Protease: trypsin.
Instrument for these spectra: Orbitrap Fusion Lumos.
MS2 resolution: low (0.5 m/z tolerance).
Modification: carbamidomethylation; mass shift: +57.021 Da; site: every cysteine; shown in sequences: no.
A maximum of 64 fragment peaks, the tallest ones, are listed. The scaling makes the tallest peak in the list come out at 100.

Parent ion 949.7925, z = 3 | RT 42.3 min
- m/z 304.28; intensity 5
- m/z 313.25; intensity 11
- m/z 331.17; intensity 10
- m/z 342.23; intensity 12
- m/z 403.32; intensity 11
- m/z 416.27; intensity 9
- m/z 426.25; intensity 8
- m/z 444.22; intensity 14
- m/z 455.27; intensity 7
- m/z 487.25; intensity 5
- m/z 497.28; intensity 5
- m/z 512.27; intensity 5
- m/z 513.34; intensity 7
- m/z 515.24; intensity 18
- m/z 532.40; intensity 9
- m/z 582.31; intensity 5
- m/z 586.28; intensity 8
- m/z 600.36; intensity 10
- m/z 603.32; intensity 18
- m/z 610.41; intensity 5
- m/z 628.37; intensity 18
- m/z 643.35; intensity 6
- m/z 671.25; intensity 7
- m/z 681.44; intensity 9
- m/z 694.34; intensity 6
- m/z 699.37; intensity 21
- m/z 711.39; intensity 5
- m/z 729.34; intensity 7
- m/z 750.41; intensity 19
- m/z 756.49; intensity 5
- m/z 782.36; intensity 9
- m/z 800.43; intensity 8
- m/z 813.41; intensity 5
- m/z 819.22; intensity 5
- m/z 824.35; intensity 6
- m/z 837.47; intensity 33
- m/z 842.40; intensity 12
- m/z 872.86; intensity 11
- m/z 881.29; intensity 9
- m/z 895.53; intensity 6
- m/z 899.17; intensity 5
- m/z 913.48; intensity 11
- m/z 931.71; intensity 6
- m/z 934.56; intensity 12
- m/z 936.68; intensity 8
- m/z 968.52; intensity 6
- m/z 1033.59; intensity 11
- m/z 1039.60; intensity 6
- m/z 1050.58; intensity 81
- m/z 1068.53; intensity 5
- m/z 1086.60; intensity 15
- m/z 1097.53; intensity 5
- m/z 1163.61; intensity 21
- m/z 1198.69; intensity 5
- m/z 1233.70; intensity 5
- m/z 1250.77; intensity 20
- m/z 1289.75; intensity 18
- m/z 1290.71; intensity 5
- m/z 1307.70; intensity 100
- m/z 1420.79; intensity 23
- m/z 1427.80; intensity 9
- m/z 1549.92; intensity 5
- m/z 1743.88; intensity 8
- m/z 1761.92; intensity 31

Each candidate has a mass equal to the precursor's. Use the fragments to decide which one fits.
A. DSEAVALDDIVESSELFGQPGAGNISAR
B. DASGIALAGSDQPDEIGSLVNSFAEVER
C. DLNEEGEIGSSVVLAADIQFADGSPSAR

B
In terms of matched b and y ions, the counts are 2 for A, 23 for B and 0 for C.

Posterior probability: 0.99
Identified fragments: 1307.70 -> y12, 1050.58 -> y9, 837.47 -> y7, 1761.92 -> y16, 1420.79 -> y13, 1163.61 -> y10, 699.37 -> b8, 1250.77 -> y11, 750.41 -> y6, 628.37 -> b7, 515.24 -> b6, 1289.75 -> y12-H2O, 603.32 -> y5, 1086.60 -> b12, 444.22 -> b5, 934.56 -> y8-NH3, 1033.59 -> y9-NH3, 313.25 -> b4-H2O, 403.32 -> y3, 331.17 -> b4, 600.36 -> a7, 881.29 -> y16 2+, 1427.80 -> b15, 416.27 -> a5, 681.44 -> b8-H2O, 532.40 -> y4, 586.28 -> y5-NH3, 936.68 -> y17-H2O 2+, 426.25 -> b5-H2O, 1743.88 -> y16-H2O, 487.25 -> a6, 497.28 -> b6-H2O, 1549.92 -> y14, 756.49 -> b9, 582.31 -> y10 2+, 304.28 -> y2, 1068.53 -> b12-H2O, 1233.70 -> y11-NH3, 610.41 -> b7-H2O